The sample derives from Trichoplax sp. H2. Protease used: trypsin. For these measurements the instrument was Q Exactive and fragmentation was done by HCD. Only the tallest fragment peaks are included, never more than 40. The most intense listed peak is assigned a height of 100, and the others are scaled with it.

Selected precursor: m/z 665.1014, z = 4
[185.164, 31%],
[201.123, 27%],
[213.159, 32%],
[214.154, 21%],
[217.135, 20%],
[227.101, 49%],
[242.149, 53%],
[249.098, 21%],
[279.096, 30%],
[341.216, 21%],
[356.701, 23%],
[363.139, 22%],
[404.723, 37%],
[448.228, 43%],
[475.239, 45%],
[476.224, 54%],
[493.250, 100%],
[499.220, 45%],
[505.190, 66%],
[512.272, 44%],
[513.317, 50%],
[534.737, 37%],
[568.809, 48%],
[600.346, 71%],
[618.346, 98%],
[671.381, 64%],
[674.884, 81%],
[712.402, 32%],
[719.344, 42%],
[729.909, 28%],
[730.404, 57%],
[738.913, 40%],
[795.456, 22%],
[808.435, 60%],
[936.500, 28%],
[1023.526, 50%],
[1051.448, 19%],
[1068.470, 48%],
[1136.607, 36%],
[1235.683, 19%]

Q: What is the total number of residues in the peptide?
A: 24 residues long.

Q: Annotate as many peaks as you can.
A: int(IV-CO) 185.164 | int(LS) 201.123 | int(IV) 213.159 | int(LQ-CO) 214.154 | int(PE) 227.101 | int(LQ) 242.149 | b2-NH3 249.098 | int(YD) 279.096 | int(QIV) 341.216 | b4-NH3 363.139 | y7²⁺ 404.723 | b5-H2O 475.239 | b5-NH3 476.224 | b5 493.250 | b9²⁺ 499.220 | int(PEYD) 505.190 | y9²⁺ 512.272 | y4 513.317 | b10²⁺ 534.737 | y10²⁺ 568.809 | y5 600.346 | y11²⁺ 618.346 | y6 671.381 | y12²⁺ 674.884 | b7 719.344 | y13-H2O²⁺ 729.909 | y13-NH3²⁺ 730.404 | y13²⁺ 738.913 | y14²⁺ 795.456 | y7 808.435 | y8 936.500 | y9 1023.526 | b10-NH3 1051.448 | b10 1068.470 | y10 1136.607 | y11 1235.683

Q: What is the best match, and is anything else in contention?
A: {"QHGGIPEYDALQIVLSQHASPQLR": "99%"}

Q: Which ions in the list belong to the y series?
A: y4, y5, y6, y7, y8, y9, y10, y11, y12, y13 and y14.

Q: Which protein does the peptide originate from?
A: Methyltransferase domain-containing protein (TRIADDRAFT_56143, B3RXA8, Trichoplax adhaerens), residues 336 to 359 (other genes whose proteins hold it: 1).